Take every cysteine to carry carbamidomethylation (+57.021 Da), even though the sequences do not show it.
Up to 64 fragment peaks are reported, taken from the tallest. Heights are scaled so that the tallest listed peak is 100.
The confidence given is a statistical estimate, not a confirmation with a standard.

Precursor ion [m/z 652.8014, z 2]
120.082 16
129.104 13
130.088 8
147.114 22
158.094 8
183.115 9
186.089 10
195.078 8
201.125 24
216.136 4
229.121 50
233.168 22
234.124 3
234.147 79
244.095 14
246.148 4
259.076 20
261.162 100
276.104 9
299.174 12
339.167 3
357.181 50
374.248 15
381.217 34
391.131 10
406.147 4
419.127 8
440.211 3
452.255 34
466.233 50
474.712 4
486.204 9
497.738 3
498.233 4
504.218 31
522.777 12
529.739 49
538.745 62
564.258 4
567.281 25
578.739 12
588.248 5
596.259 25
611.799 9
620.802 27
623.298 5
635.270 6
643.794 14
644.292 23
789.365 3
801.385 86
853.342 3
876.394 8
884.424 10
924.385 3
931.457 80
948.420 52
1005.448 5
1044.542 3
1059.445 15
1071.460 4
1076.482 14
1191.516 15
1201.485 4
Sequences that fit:
1. LDQM(ox)FSDAFSK: 99%
Calculated mass: 1303.5755 Da; Bond coverage: 9 of 10; Residues whose order the peaks leave open: F5-S6
Matched peaks:
immonium F: 120.082
y1-H2O: 129.104
y1-NH3: 130.088
y1: 147.114
a2: 201.125
y2-H2O: 216.136
b2: 229.121
y2: 234.147
int(DQ): 244.095
int(QM(ox)): 276.104
b3-H2O: 339.167
b3: 357.181
y3: 381.217
int(DQM(ox)): 391.131
y4: 452.255
y8^2: 474.712
b4-H2O: 486.204
b4: 504.218
y9-H2O^2: 529.739
y9^2: 538.745
y10-CH4SO^2: 564.258
y5: 567.281
y10^2: 596.259
precursor-CH4SO^2: 620.802
precursor-H2O^2: 643.794
precursor-NH3^2: 644.292
y7: 801.385
b7: 853.342
y8-CH4SO: 884.424
b8: 924.385
y8: 948.420
b9: 1071.460
y9: 1076.482
y10: 1191.516

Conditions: The sample was sourced from Homo sapiens. Peptides were generated by digestion with trypsin. Fragmentation: HCD.